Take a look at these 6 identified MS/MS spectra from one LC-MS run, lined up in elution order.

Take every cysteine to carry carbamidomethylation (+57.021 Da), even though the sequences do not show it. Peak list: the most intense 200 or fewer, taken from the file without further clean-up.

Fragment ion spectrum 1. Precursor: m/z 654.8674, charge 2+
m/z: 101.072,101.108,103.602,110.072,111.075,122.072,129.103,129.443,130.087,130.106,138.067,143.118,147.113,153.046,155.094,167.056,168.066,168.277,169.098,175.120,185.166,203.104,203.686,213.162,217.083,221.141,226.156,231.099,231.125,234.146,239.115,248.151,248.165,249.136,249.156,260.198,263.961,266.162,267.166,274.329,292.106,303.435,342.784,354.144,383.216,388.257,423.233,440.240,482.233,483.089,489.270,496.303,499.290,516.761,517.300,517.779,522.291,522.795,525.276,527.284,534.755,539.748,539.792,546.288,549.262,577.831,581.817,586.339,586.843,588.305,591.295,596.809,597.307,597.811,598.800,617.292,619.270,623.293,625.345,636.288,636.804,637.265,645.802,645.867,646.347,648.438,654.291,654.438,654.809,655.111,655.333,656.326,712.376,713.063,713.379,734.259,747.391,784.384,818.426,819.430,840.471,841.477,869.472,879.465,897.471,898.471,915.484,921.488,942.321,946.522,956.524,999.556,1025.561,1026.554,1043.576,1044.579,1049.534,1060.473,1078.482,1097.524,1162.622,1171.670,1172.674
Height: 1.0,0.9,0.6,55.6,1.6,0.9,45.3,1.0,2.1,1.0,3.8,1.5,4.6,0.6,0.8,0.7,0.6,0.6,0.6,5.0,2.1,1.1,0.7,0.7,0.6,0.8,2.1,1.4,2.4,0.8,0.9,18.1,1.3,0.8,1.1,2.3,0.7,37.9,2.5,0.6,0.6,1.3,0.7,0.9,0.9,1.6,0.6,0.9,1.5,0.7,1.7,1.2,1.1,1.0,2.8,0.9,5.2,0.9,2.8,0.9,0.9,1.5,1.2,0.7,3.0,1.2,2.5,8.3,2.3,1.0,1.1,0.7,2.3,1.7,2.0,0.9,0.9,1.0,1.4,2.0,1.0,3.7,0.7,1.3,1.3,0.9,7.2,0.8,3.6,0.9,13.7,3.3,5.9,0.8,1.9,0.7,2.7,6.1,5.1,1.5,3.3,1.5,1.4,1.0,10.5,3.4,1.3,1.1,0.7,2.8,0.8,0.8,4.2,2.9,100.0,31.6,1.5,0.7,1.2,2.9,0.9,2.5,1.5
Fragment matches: imm(Q) at 101.072, imm(K) at 101.108, imm(H) at 110.072, imm(H) 13C at 111.075, y1-H2O+ at 129.103, y1-NH3+ at 130.087, y1-H2O+ 13C at 130.106, y1+ at 147.113, internal TE-CO at 203.104, internal KP at 226.156, internal TE at 231.099, b2-H2O+ at 248.151, b2-NH3+ at 249.136, b2-H2O+ 13C at 249.156, y2+ at 260.198, b2+ at 266.162, b2+ 13C at 267.166, y3+ at 388.257, y4-H2O+ at 499.290, b9-NH3++ at 516.761, y4+ at 517.300, y9++ at 522.291, y9++ 13C at 522.795, b9++ at 525.276, internal PKATE at 527.284, y10-NH3++ at 577.831, b10++ at 581.817, y10++ at 586.339, y10++ 13C at 586.843, precursor-H2O++ at 645.867, y5+ at 646.347, internal PKATEE at 656.326, y6+ at 747.391, y7+ at 818.426, y7+ 13C at 819.430, b8+ at 921.488, y8+ at 946.522, y9-H2O+ at 1025.561, y9+ at 1043.576, y9+ 13C at 1044.579, b9+ at 1049.534, b10+ at 1162.622, y10+ at 1171.670, y10+ 13C at 1172.674
ID: HKPKATEEQLK - firm, 99%
Intensity explained: 72%; Species: Bos taurus

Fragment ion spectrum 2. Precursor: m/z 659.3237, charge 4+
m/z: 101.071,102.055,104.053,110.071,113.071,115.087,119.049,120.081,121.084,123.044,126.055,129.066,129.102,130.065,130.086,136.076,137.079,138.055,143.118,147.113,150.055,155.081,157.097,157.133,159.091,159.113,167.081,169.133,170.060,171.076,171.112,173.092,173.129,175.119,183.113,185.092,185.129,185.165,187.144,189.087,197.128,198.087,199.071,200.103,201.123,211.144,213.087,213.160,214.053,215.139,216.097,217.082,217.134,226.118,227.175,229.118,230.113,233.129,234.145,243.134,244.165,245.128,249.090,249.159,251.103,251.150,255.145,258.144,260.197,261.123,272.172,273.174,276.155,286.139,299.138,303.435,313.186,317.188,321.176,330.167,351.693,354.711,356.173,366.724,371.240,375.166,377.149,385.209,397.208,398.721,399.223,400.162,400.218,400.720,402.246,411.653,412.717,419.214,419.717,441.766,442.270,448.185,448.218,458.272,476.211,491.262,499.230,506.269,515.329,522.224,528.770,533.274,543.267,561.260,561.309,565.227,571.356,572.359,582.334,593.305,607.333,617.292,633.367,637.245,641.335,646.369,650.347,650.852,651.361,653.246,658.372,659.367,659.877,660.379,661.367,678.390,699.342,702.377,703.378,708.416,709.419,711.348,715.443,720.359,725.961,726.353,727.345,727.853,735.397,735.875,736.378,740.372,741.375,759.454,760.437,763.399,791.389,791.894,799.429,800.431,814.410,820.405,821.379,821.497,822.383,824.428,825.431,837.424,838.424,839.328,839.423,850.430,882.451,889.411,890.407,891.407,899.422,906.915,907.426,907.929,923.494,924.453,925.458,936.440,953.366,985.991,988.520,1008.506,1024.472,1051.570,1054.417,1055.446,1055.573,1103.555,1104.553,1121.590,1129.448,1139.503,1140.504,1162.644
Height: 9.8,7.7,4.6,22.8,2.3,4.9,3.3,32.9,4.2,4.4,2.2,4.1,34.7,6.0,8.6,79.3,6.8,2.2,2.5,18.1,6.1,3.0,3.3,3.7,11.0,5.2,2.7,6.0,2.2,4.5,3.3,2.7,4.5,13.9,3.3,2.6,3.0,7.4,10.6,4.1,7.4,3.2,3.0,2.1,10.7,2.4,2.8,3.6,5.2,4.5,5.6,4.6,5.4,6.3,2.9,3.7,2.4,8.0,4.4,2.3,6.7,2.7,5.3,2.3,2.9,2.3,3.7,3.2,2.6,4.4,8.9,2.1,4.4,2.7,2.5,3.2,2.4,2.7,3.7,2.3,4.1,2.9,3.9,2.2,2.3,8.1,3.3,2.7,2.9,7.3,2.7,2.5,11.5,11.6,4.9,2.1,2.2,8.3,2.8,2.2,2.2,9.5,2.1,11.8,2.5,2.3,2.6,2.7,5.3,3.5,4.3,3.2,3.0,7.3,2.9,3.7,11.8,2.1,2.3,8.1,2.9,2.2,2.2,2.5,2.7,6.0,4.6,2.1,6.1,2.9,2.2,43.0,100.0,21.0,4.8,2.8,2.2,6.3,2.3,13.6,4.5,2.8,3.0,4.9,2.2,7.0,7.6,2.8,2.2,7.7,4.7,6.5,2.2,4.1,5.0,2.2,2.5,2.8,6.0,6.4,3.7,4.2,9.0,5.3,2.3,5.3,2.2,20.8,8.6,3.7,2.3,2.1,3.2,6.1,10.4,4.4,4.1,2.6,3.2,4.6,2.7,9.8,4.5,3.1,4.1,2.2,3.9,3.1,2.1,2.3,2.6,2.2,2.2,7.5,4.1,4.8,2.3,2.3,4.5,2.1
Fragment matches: imm(Q) at 101.071, imm(M) at 104.053, imm(H) at 110.071, imm(Y) at 136.076, imm(Y) 13C at 137.079, y1+ at 175.119, b2-CH4SO+ at 185.092, b2+ at 249.090, y2-NH3+ at 255.145, y2+ at 272.172, y2+ 13C at 273.174, internal QAL at 313.186, y6++ at 354.711, y3+ at 371.240, internal PYN at 375.166, b3+ at 377.149, y7-H2O++ at 402.246, b4+ at 448.185, y4+ at 458.272, internal PYNT at 476.211, y5+ at 571.356, y5+ 13C at 572.359, y11-H2O++ at 641.335, y11++ at 650.347, y11++ 13C at 650.852, y6+ at 708.416, y6+ 13C at 709.419, y13++ at 735.875, y13++ 13C at 736.378, y14-NH3++ at 791.389, y14-NH3++ 13C at 791.894, b7+ at 821.379, y7+ at 821.497, b7+ 13C at 822.383, y15++ at 850.430
ID: TM[Oxidation]QALPYNTQGNSNNYLHLSVPR - firm, 99%
Intensity explained: 24%; Species: Bos taurus

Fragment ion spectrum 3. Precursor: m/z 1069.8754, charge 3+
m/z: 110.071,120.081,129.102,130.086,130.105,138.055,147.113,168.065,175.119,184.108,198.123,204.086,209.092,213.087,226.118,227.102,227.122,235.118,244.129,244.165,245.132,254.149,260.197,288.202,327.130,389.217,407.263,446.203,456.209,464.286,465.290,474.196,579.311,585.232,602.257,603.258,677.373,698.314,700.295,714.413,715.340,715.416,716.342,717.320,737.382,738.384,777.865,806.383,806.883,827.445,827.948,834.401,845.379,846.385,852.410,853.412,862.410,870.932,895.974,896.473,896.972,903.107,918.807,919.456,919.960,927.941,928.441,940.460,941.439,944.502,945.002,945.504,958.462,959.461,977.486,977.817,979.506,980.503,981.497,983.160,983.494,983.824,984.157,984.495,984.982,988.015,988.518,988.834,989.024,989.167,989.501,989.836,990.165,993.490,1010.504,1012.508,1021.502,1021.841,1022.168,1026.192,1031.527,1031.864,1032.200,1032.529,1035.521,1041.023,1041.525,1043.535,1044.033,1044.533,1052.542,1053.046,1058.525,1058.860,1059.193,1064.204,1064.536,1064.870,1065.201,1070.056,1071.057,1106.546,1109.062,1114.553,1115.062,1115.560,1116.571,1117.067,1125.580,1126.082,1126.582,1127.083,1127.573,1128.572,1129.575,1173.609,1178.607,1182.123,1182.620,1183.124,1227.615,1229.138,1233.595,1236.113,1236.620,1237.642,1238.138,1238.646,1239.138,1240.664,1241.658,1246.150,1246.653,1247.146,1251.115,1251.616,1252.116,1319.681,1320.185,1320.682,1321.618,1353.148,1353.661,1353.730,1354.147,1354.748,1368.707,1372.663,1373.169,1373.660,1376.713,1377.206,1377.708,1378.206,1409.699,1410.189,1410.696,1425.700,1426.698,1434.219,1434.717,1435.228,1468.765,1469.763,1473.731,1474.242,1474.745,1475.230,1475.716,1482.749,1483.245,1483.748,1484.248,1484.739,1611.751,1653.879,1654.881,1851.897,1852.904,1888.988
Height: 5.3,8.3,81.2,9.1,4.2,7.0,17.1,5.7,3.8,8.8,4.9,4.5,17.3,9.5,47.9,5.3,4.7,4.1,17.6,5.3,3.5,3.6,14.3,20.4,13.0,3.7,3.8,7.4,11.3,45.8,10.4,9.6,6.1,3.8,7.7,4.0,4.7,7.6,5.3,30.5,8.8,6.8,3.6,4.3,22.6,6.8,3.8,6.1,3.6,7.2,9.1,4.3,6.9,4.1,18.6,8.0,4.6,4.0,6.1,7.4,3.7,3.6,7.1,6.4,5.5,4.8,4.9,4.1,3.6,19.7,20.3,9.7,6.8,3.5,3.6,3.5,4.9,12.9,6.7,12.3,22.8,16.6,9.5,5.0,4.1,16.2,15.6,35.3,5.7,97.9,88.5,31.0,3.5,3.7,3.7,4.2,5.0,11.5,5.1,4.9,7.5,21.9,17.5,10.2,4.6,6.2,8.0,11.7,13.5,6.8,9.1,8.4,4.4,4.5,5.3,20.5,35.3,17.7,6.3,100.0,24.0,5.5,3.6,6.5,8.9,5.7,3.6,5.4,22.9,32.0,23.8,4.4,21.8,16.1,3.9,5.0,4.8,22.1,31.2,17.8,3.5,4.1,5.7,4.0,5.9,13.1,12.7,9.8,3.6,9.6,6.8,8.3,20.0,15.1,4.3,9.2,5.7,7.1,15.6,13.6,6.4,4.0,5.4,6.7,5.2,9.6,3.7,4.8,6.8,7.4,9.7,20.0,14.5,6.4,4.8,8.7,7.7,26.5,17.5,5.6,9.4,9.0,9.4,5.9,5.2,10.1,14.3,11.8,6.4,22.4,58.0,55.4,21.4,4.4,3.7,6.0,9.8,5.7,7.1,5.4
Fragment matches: imm(H) at 110.071, imm(F) at 120.081, y1-H2O+ at 129.102, y1-NH3+ at 130.086, y1-H2O+ 13C at 130.105, y1+ at 147.113, internal PD at 213.087, b2-H2O+ at 226.118, b2-NH3+ at 227.102, b2-H2O+ 13C at 227.122, internal PH at 235.118, b2+ at 244.129, b2+ 13C at 245.132, y2+ at 260.197, internal PDN at 327.130, internal FQL at 389.217, y3+ at 407.263, b4+ at 456.209, y4+ at 464.286, y4+ 13C at 465.290, internal PDNF at 474.196, y5+ at 579.311, internal PDNFQ at 602.257, internal PDNFQ 13C at 603.258, y12++ at 677.373, b6-NH3+ at 700.295, internal PDNFQL at 715.340, internal PDNFQL 13C at 716.342, b6+ at 717.320, y7+ at 737.382, y7+ 13C at 738.384, b13++ at 777.865, b14++ at 806.383, b14++ 13C at 806.883, y15++ at 827.445, y15++ 13C at 827.948, y8-H2O+ at 834.401, b7+ at 845.379, b7+ 13C at 846.385, y8+ at 852.410, y8+ 13C at 853.412, y16++ at 895.974, y16++ 13C at 896.473, y16++ 13C2 at 896.972, b16++ at 927.941, b16++ 13C at 928.441, b8-H2O+ at 940.460, b8-NH3+ at 941.439, y17++ at 944.502, y17++ 13C at 945.002, y17++ 13C2 at 945.504, b8+ at 958.462, b8+ 13C at 959.461, y18-NH3++ at 979.506, y9+ at 980.503, y18++ at 988.015, y18++ 13C at 988.518, y26+++ at 988.834, y18++ 13C2 at 989.024, y26+++ 13C at 989.167, y26+++ 13C2 at 989.501, y26+++ 13C3 at 989.836, y27+++ at 1031.527, y27+++ 13C at 1031.864, y27+++ 13C2 at 1032.200, y27+++ 13C3 at 1032.529, b18++ at 1041.023, b18++ 13C at 1041.525, y19-NH3++ at 1043.535, y19-NH3++ 13C at 1044.033, y19-NH3++ 13C2 at 1044.533, precursor-NH3+++ at 1064.204, precursor-NH3+++ 13C at 1064.536, precursor-NH3+++ 13C2 at 1064.870, precursor-NH3+++ 13C3 at 1065.201, b19++ at 1114.553, b19++ 13C at 1115.062, b19++ 13C2 at 1115.560, y20-NH3++ at 1117.067, y20++ at 1125.580, y20++ 13C at 1126.082, y20++ 13C2 at 1126.582, y20++ 13C3 at 1127.083, y21-NH3++ at 1173.609, b20++ at 1178.607, y21++ at 1182.123, y21++ 13C at 1182.620, y21++ 13C2 at 1183.124, b21-NH3++ at 1227.615, b10+ at 1233.595, b21++ at 1236.113, b21++ 13C at 1236.620, y22-NH3++ at 1237.642, y22-NH3++ 13C at 1238.138, y22-NH3++ 13C2 at 1238.646, y22-NH3++ 13C3 at 1239.138, y11+ at 1240.664, y11+ 13C at 1241.658, y22++ at 1246.150, y22++ 13C at 1246.653, y22++ 13C2 at 1247.146, y23++ at 1319.681, y23++ 13C at 1320.185, y23++ 13C2 at 1320.682, y12+ at 1353.730, b24++ at 1372.663, b24++ 13C at 1373.169, b24++ 13C2 at 1373.660, y24++ at 1376.713, y24++ 13C at 1377.206, y24++ 13C2 at 1377.708, y24++ 13C3 at 1378.206, y25-NH3++ at 1425.700, y25++ at 1434.219, y25++ 13C at 1434.717, y25++ 13C2 at 1435.228, y13+ at 1468.765, y13+ 13C at 1469.763, y26-H2O++ at 1473.731, y26-H2O++ 13C at 1474.242, y26-H2O++ 13C2 at 1474.745, y26++ at 1482.749, y26++ 13C at 1483.245, y26++ 13C2 at 1483.748, y26++ 13C3 at 1484.248, b14+ at 1611.751, y15+ at 1653.879, y15+ 13C at 1654.881
ID: DKPDNFQLFQSPHGKDLLFKDSADGFLK - firm, 99%
Intensity explained: 73%; Species: Bos taurus

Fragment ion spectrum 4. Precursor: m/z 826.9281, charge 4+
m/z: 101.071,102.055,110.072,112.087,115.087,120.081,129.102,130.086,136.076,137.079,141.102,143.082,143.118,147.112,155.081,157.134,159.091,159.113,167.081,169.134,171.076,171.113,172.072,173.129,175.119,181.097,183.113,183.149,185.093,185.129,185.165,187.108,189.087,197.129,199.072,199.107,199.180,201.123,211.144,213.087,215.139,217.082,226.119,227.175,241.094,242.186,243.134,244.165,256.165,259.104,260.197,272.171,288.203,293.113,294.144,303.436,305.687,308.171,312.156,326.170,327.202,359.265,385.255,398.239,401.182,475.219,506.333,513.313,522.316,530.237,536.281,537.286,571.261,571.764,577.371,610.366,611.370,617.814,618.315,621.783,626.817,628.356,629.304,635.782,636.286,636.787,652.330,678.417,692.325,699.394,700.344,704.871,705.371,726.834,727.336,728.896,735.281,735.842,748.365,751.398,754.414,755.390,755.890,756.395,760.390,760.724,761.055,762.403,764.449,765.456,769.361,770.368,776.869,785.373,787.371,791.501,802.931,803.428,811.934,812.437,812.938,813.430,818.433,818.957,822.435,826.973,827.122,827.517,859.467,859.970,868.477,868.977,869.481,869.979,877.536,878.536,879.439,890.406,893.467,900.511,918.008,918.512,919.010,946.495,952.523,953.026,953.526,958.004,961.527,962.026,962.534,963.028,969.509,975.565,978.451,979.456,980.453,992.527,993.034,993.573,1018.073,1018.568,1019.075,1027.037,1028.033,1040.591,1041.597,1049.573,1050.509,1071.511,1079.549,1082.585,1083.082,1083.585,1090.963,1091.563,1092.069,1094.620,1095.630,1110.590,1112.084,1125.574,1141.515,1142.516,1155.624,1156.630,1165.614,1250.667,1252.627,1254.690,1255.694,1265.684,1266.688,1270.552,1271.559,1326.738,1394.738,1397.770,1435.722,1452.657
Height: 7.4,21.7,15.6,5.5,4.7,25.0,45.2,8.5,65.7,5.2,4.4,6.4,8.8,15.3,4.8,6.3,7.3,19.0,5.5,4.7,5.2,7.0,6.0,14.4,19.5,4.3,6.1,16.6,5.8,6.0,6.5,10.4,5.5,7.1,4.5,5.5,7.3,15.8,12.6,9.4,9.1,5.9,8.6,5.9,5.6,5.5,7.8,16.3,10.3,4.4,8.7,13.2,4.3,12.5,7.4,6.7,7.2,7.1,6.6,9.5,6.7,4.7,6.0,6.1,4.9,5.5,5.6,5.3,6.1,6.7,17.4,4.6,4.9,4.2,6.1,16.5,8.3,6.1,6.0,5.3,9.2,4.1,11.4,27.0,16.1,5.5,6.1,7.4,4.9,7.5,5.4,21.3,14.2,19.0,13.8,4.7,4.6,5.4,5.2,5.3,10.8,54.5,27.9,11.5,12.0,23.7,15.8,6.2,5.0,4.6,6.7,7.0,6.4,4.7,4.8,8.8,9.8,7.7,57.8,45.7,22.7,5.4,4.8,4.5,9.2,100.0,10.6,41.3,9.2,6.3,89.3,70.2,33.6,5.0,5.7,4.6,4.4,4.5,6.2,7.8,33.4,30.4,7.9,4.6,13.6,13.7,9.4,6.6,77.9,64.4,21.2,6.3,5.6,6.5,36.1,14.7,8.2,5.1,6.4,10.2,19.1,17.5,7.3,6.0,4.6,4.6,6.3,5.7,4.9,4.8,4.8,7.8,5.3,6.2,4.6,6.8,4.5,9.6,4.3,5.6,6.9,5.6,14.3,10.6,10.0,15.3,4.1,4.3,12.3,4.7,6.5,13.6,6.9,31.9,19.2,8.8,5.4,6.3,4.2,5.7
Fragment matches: imm(E) at 102.055, imm(H) at 110.072, imm(R-NH3) at 112.087, imm(Y) at 136.076, imm(Y) 13C at 137.079, a2+ at 143.118, internal PG at 155.081, internal AL-CO at 157.134, internal SV-CO at 159.113, internal SP-H2O at 167.081, b2+ at 171.113, internal IS-CO at 173.129, y1+ at 175.119, internal IS-H2O at 183.113, internal SP at 185.093, internal AL at 185.129, internal SV at 187.108, internal DT-CO at 189.087, internal LT-H2O at 197.129, internal DT-H2O at 199.072, internal LL-CO at 199.180, internal IS at 201.123, internal DP at 213.087, internal LT at 215.139, internal DT at 217.082, internal GPA at 226.119, internal LL at 227.175, internal EI at 243.134, y2+ at 288.203, internal EY at 293.113, y6++ at 305.687, b3+ at 308.171, internal LDP at 326.170, y5+ at 513.313, b5+ at 536.281, b5+ 13C at 537.286, b10++ at 571.261, b10++ 13C at 571.764, y6+ at 610.366, y6+ 13C at 611.370, y14-H2O++ at 617.814, y14-H2O++ 13C at 618.315, y14++ at 626.817, b11++ at 635.782, b11++ 13C at 636.286, b11++ 13C2 at 636.787, b12++ at 692.325, y15++ at 704.871, y15++ 13C at 705.371, b13-H2O++ at 726.834, b13-H2O++ 13C at 727.336, internal PDTEYE at 735.281, b13++ at 735.842, b7+ at 748.365, y8+ at 754.414, y16++ at 755.390, y16++ 13C at 755.890, y16++ 13C2 at 756.395, b14++ at 785.373, y17-H2O++ at 802.931, y17-H2O++ 13C at 803.428, y17++ at 811.934, y17++ 13C at 812.437, y17++ 13C2 at 812.938, y18-H2O++ at 859.467, y18-H2O++ 13C at 859.970, y18++ at 868.477, y18++ 13C at 868.977, y18++ 13C2 at 869.481, y18++ 13C3 at 869.979, y19++ at 918.008, y19++ 13C at 918.512, y19++ 13C2 at 919.010, y20-H2O++ at 952.523, y20-H2O++ 13C at 953.026, y20-H2O++ 13C2 at 953.526, y20++ at 961.527, y20++ 13C at 962.026, y20++ 13C2 at 962.534, y20++ 13C3 at 963.028, y11+ at 969.509, b9+ at 978.451, b9+ 13C at 979.456, b9+ 13C2 at 980.453, y21++ at 1018.073, y21++ 13C at 1018.568, y21++ 13C2 at 1019.075, b18++ at 1027.037, y22++ at 1082.585, y22++ 13C at 1083.082, y22++ 13C2 at 1083.585, b10+ at 1141.515, b10+ 13C at 1142.516, y14+ at 1252.627, b11+ at 1270.552, b11+ 13C at 1271.559, b13-H2O+ at 1452.657
ID: IGHLDPDTEYEISVLLTRPGEGGTGSPGPALR - firm, 99%
Intensity explained: 63%; Species: Homo sapiens

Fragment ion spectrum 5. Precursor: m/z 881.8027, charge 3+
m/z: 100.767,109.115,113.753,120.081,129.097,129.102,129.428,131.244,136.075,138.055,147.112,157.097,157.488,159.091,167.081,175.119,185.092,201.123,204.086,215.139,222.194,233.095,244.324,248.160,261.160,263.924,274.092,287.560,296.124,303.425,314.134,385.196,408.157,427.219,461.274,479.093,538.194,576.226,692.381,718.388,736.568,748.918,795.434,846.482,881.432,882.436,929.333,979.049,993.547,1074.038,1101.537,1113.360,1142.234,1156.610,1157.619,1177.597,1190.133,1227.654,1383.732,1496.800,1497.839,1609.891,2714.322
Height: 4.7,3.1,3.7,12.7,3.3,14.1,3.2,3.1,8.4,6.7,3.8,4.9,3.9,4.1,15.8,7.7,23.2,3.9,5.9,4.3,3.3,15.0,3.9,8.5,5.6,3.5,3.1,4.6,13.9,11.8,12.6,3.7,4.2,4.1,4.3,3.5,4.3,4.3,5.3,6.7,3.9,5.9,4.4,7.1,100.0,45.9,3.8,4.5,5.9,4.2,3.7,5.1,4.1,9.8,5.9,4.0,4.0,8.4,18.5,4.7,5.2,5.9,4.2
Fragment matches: imm(F) at 120.081, y1-H2O+ at 129.102, imm(Y) at 136.075, y1+ at 147.112, imm(W) at 159.091, a2+ at 233.095, y2+ at 248.160, internal PSE-H2O at 296.124, internal PSE at 314.134, internal PSEI at 427.219, internal ISIF at 461.274, y12++ at 692.381, y6+ at 718.388, y13++ at 748.918, y7+ at 846.482, y17++ at 979.049, y8+ at 993.547, y9+ at 1156.610, y9+ 13C at 1157.619, y10+ at 1227.654, y12+ at 1383.732, y13+ at 1496.800, y14+ at 1609.891
ID: EMPSEISIFLLGVAYFKGQWVTK - firm, 99%
Intensity explained: 35%; Species: Bos taurus

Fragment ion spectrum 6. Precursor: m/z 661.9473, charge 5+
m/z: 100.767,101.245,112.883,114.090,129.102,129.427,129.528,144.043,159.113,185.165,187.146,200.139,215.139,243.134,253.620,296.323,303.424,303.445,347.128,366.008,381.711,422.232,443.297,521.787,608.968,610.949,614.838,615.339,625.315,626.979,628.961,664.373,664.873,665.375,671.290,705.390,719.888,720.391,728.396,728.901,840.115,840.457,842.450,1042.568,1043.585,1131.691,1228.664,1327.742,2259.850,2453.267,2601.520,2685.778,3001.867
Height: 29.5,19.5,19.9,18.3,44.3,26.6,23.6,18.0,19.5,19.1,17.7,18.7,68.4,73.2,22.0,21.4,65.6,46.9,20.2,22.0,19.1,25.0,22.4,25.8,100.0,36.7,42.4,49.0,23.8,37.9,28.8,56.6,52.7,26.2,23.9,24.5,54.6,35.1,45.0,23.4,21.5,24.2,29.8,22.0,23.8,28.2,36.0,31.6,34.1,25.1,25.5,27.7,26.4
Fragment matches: y1-H2O+ at 129.102, a2+ at 215.139, b2+ at 243.134, y4+ at 443.297, y9++ at 521.787, y11++ at 614.838, y11++ 13C at 615.339, y12++ at 664.373, y12++ 13C at 664.873, y12++ 13C2 at 665.375, b6-H2O+ at 671.290, y6+ at 705.390, y13-NH3++ at 719.888, y13-NH3++ 13C at 720.391, y13++ at 728.396, y13++ 13C at 728.901, y24+++ at 840.115, y24+++ 13C at 840.457, y7+ at 842.450, y9+ at 1042.568, y11+ at 1228.664, y12+ at 1327.742
ID: LESEETVVLEAHGGQGTIQVSVTVHDFPAKK - good, 90%
Intensity explained: 48%; Species: Bos taurus

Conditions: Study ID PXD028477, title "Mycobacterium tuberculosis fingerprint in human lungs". Species in the dataset: Homo sapiens and Mycobacterium tuberculosis H37Rv. Conditions of this sample: material: exhaled breath condensate; extract: total protein, trypsin digest. Enzymatic digestion was performed using trypsin. Acquired on Q Exactive HF-X.